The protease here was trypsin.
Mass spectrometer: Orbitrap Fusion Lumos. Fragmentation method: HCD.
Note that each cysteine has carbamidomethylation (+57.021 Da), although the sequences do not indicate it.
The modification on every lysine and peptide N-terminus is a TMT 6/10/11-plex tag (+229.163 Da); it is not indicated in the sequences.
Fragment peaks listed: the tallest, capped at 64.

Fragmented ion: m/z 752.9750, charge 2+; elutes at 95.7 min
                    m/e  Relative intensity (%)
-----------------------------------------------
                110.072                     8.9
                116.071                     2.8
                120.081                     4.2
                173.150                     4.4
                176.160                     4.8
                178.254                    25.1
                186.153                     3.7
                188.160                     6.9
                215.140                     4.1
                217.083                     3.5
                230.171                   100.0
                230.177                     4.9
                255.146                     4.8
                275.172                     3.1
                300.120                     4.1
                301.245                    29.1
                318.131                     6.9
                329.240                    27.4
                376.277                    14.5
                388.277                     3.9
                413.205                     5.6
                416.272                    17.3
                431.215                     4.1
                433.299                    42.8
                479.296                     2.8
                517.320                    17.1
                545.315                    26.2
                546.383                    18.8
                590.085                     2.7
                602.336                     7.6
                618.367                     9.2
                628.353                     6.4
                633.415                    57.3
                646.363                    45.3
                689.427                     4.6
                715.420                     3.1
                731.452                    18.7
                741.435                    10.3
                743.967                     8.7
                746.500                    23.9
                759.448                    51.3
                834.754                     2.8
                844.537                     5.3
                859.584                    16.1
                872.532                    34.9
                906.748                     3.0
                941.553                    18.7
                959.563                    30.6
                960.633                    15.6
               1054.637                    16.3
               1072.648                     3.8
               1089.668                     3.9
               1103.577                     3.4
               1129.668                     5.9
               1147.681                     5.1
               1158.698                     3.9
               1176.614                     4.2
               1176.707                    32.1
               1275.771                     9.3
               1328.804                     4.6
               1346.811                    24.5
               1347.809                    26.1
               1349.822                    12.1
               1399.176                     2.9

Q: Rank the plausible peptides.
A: VSETLISIGK (prob. 99%)

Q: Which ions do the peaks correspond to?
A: 230.17 = whole tag, 633.42 = y4, 759.45 = b5, 646.36 = b4, 433.30 = y2, 872.53 = b6, 1176.71 = y9, 959.56 = b7, 301.25 = a1, 329.24 = b1, 545.32 = b3, 746.50 = y5, 546.38 = y3, 941.55 = b7-H2O, 731.45 = a5, 416.27 = b2, 517.32 = a3, 1054.64 = b8-H2O, 859.58 = y6, 960.63 = y7, 376.28 = y1, 741.44 = b5-H2O, 618.37 = a4, 743.97 = precursor-H2O²⁺, 318.13 = int SET, 628.35 = b4-H2O, 1129.67 = b9, 844.54 = a6, 300.12 = int SET-H2O, 431.22 = int SETL, 215.14 = int TL, 1089.67 = y8, 388.28 = a2, 1158.70 = y9-H2O, 1072.65 = b8, 217.08 = int SE

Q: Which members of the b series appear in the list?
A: b1, b2, b3, b4, b5, b6, b7, b8 and b9.

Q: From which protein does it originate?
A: 33 kDa chaperonin (hslO, B8FS68), residues 247 to 256.

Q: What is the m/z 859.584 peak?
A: You are looking at y6 at m/z 859.584, which corresponds to the last 6 residues (LISIGK), charge 1+.

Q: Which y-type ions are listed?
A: y1, y2, y3, y4, y5, y6, y7, y8 and y9.